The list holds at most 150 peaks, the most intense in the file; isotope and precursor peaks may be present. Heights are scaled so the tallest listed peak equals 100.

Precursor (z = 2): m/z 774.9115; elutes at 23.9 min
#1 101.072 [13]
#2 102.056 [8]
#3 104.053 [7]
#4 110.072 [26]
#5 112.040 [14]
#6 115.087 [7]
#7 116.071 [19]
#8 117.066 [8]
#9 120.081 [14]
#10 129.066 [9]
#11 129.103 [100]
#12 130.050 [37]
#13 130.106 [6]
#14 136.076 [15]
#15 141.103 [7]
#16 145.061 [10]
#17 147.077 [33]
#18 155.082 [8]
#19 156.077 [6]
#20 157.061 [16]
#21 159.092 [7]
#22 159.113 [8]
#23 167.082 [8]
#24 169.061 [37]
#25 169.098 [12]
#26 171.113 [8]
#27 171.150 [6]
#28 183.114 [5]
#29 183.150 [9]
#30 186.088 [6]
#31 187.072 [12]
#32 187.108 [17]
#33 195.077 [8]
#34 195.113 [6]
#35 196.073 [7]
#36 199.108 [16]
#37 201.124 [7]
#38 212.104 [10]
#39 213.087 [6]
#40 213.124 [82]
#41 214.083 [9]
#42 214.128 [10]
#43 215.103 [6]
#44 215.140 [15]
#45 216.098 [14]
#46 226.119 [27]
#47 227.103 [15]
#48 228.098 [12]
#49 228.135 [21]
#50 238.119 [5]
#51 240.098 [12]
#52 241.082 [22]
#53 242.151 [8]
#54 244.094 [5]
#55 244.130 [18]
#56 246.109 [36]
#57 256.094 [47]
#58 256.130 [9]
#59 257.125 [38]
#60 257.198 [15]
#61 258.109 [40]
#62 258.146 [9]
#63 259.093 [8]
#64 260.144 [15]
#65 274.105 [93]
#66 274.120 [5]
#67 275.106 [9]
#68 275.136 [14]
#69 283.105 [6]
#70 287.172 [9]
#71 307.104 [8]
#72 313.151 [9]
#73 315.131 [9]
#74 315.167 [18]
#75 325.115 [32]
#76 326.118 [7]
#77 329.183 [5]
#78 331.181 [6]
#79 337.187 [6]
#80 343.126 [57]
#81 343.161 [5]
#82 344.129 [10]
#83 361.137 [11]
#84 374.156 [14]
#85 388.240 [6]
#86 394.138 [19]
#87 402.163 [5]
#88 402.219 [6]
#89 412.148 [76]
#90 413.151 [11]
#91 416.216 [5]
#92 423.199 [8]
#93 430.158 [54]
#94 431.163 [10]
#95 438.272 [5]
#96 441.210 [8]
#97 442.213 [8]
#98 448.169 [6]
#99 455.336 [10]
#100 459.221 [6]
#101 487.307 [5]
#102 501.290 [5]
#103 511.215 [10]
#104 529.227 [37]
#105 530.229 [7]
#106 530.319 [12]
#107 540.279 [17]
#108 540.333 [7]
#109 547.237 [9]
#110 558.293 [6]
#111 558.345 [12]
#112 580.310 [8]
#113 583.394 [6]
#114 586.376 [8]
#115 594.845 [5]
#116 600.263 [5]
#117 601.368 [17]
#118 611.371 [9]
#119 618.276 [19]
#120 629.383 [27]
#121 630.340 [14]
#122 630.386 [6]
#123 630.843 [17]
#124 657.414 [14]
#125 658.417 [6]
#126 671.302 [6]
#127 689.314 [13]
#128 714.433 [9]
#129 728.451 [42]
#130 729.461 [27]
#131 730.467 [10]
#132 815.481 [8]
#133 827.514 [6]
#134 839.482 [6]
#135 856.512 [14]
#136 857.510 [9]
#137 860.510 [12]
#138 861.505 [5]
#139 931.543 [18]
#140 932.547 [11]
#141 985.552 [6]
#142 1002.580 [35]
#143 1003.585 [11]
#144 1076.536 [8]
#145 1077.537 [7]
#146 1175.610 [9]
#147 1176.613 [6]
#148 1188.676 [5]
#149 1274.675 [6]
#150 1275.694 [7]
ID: [Acetyl]-SGSSSVAAMKKVVQQ
Certainty: confident, 99%
PTMs: acetylation on the N-terminus
Matched intensity: 40%
From protein: Guanine nucleotide-binding protein G(I)/G(S)/G(O) subunit gamma-5 (GNG5, P63218)
Location: 2-16
Measured neutral mass: 1547.808 Da
Residues the ladder does not order: M9-K10
Annotation: 274.105: b3+; 343.126: b4-H2O+; 430.158: b5-H2O+; 256.094: b3-H2O+; 258.109: y2-NH3+; 257.125: y2-H2O+; 169.061: b2-H2O+; 529.227: b6-H2O+; 130.050: b1+; 246.109: a3+; 1002.580: y9+; 147.077: y1+; 618.276: b7+; 931.543: y8+; 601.368: y5+; 275.136: y2+; 689.314: b8+; 101.072: imm Q; 860.510: y7+; 187.072: b2+; 361.137: b4+; 932.547: y8+ isotope; 1003.585: y9+ isotope; 455.336: KKVV internal; 431.163: b5-H2O+ isotope; 344.129: b4-H2O+ isotope; 547.237: b6+; 1175.610: b12+; 129.066: y1-H2O+; 275.106: b3+ isotope; 258.146: SVA internal; 242.151: VAA internal; 1076.536: b11+; 102.056: a1+; 530.229: b6-H2O+ isotope; 1077.537: b11+ isotope; 104.053: imm M; 402.219: AAMK internal; 1176.613: b12+ isotope; 448.169: b5+; 671.302: b8-H2O+; 388.240: MKK internal; 985.552: y9-NH3+; 331.181: AMK internal; 1274.675: b13+; 329.183: SVAA internal; 1188.676: y11+; 594.845: y11++; 600.263: b7-H2O+; 487.307: MKKV internal

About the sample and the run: Taxonomy: Homo sapiens. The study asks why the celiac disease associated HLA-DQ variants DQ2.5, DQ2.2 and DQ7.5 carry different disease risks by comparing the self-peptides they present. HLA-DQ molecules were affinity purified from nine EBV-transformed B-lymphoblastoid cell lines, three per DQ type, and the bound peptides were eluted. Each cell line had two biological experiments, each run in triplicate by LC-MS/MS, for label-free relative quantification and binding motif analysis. The sample: strain: EBV-transformed B-lymphoblastoid cell line; material: cells; medium: RPMI with 10% fetal calf serum; extract: HLA-DQ bound peptides, anti-DQ affinity purification and acid elution; method: nano-LC C18, Q Exactive data-dependent acquisition, positive mode. Fragmented using HCD.